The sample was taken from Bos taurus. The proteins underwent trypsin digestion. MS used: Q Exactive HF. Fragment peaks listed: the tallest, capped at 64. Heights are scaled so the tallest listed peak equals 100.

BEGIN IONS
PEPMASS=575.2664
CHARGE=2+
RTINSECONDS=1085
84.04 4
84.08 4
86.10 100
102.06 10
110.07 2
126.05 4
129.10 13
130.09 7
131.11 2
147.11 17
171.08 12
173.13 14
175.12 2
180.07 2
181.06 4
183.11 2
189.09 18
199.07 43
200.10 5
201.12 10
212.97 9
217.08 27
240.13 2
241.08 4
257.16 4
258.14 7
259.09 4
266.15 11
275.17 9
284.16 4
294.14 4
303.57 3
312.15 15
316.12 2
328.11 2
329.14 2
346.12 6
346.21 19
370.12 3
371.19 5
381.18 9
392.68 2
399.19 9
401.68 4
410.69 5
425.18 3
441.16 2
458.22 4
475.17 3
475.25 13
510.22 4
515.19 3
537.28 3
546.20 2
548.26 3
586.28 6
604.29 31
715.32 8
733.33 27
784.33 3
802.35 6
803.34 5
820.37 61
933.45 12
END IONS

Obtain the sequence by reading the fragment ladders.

With m/z 575.2664 and charge 2+, the precursor has a neutral mass of 1148.518 Da.

y ions read from the C-terminal end; the starting point is water plus a proton (19.018):
y1 147.11: +128.09 = K
y2 275.17: +128.06 = Q
y3 346.21: +71.04 = A
y4 475.25: +129.04 = E
y5 604.29: +129.04 = E
y6 733.33: +129.04 = E
y7 820.37: +87.04 = S
y8 933.45: +113.08 = L/I
MH+ minus the last y ion: 216.08 = a gap consistent with D + T, or E + S

Result: <216.08>LSEEEAQK, incomplete where a mass is shown. I and L are not distinguished.

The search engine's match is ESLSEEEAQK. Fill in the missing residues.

216.08 = ES (calculated 216.075)
Its calculated mass is 1148.520 Da, and the precursor gives 1148.518.

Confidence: 0.99
Peaks accounted for: {"imm(E-H2O)": 84.04, "imm(K-NH3)": 84.08, "imm(L/I)": 86.10, "a1": 102.06, "y1-H2O": 129.10, "y1-NH3": 130.09, "y1": 147.11, "internal SL-CO": 173.13, "internal SL-H2O": 183.11, "a2": 189.09, "b2-H2O": 199.07, "internal AQ": 200.10, "internal SL": 201.12, "b2": 217.08, "internal EE-H2O": 241.08, "y2-H2O": 257.16, "y2-NH3": 258.14, "internal EE": 259.09, "y2": 275.17, "b3-H2O": 312.15, "internal SEE-H2O": 328.11, "internal EAQ": 329.14, "internal SEE": 346.12, "y3": 346.21, "b4-H2O": 399.19, "y7-H2O++": 401.68, "y7++": 410.69, "y4-NH3": 458.22, "y4": 475.25, "y5-H2O": 586.28, "y5": 604.29, "y6-H2O": 715.32, "y6": 733.33, "y7-H2O": 802.35, "y7-NH3": 803.34, "y7": 820.37, "y8": 933.45}